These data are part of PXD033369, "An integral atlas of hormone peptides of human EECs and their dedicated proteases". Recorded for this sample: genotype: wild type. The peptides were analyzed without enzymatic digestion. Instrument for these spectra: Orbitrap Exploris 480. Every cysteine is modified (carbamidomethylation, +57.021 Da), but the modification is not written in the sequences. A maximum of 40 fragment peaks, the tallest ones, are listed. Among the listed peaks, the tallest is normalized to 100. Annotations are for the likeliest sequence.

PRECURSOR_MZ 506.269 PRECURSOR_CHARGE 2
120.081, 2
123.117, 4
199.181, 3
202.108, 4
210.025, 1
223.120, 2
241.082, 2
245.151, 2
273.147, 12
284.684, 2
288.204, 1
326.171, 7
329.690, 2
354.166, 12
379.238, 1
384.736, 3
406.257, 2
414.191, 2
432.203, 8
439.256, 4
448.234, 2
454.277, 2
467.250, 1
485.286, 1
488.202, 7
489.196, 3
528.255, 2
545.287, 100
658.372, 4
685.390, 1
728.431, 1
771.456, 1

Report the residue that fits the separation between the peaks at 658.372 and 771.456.
Difference 113.084, in line with leucine or isoleucine (L/I) (residue mass 113.084).

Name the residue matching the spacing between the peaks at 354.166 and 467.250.
The step is 113.084; leucine or isoleucine (L/I) has residue mass 113.084 and matches it.

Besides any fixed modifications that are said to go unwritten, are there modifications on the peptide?
Yes, list cyclisation to pyroglutamate on the N-terminus.

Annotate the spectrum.
545.287 (y4), 354.166 (b3), 273.147 (y4++), 326.171 (a3), 658.372 (y5), 439.256 (a4), 528.255 (y4-NH3), 448.234 (y3), 241.082 (b2), 329.690 (y5++), 414.191 (internal PCR), 467.250 (b4), 288.204 (y2), 771.456 (y6)

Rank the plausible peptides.
* (pyro)-QEIIPCRI: 99%

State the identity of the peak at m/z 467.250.
Ion b4 is the peak at m/z 467.250: the first 4 residues (QEII), charge 1+.

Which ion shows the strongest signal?
m/z 545.287: y4, the last 4 residues (PCRI), charge 1+.